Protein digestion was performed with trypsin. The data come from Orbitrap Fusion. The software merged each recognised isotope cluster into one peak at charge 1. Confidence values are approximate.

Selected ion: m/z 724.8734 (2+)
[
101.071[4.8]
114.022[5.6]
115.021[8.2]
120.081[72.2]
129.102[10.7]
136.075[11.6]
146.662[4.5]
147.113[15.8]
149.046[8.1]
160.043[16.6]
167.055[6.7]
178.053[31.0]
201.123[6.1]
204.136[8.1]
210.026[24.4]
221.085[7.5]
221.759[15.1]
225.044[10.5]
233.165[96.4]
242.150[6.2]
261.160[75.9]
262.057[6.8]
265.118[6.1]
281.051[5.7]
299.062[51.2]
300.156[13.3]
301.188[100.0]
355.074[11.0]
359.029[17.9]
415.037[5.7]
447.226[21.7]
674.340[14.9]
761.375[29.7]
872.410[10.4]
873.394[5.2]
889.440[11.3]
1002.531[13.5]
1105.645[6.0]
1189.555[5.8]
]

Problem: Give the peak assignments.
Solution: 147.113: y1 | 204.136: y2 | 301.188: y3 | 674.340: y7 | 761.375: y8 | 889.440: y9 | 1002.531: y10 | 261.160: b2 | 447.226: b4 | 129.102: y1-H2O | 872.410: y9-NH3 | 233.165: a2 | 242.150: int(IQ) | 300.156: int(LAD) | 101.071: immonium Q | 120.081: immonium F

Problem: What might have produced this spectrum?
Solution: FLADIQSGSTQPGK
Assignment confidence: almost certain, 99%
Also possible: none